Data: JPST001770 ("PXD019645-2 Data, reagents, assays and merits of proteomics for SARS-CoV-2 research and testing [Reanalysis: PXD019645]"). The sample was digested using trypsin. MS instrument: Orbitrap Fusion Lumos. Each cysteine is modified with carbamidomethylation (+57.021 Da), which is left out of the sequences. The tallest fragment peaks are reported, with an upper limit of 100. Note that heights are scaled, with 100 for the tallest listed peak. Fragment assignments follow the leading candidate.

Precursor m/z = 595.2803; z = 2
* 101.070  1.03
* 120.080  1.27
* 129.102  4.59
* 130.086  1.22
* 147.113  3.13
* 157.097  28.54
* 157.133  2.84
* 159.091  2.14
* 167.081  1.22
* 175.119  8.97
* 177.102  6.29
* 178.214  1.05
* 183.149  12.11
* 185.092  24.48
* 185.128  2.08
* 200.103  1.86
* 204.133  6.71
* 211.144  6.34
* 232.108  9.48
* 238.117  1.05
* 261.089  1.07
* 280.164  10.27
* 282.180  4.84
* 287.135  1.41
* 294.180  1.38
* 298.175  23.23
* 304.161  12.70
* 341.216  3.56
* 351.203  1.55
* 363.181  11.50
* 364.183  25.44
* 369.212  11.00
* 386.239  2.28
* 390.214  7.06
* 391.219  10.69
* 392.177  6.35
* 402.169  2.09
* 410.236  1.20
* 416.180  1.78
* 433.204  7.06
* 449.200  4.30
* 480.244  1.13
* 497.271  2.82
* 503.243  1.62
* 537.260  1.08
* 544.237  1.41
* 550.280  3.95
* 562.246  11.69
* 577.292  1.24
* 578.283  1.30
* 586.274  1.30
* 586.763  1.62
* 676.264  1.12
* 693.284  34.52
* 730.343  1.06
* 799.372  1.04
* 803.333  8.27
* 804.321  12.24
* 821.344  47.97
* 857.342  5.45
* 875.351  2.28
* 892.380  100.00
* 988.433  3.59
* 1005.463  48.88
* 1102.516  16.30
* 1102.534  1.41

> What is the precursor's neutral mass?
1188.546 Da, the result of (m/z minus 1.00728) times 2.

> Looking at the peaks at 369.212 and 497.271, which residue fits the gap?
The observed gap, 128.059, agrees with the residue mass of glutamine (Q), 128.059.

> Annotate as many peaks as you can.
y(1) = 175.119, y(2) = 304.161, y(3) = 433.204, y(4) = 562.246, y(5) = 693.284, y(6) = 821.344, y(7) = 892.380, y(8) = 1005.463, y(9) = 1102.516, b(2) = 185.092, b(3) = 298.175, b(4) = 369.212, b(5) = 497.271, y(2)-NH3 = 287.135, y(3)-NH3 = 416.180, y(4)-H2O = 544.237, y(5)-NH3 = 676.264, y(6)-H2O = 803.333, y(6)-NH3 = 804.321, y(6)-H2O^2 = 402.169, y(7)-NH3 = 875.351, y(8)-NH3 = 988.433, b(2)-H2O = 167.081, b(3)-H2O = 280.164, b(4)-H2O = 351.203, b(5)-NH3 = 480.244, a(2) = 157.097, a(4) = 341.216, precursor-H2O^2 = 586.274, precursor-NH3^2 = 586.763, internal LA-CO = 157.133, internal PL-CO = 183.149, internal LA = 185.128, internal AQ = 200.103, internal PL = 211.144, internal ME = 261.089, internal PLA = 282.180, internal PLAQ = 410.236, Q immonium = 101.070

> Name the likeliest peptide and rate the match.
SPLAQMEEER
Certainty: high, 99%

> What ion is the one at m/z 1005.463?
The ion observed at m/z 1005.463 is y(8). It represents the last 8 residues (LAQMEEER), charge 1+.

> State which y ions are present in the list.
y1, y2, y3, y4, y5, y6, y7, y8 and y9.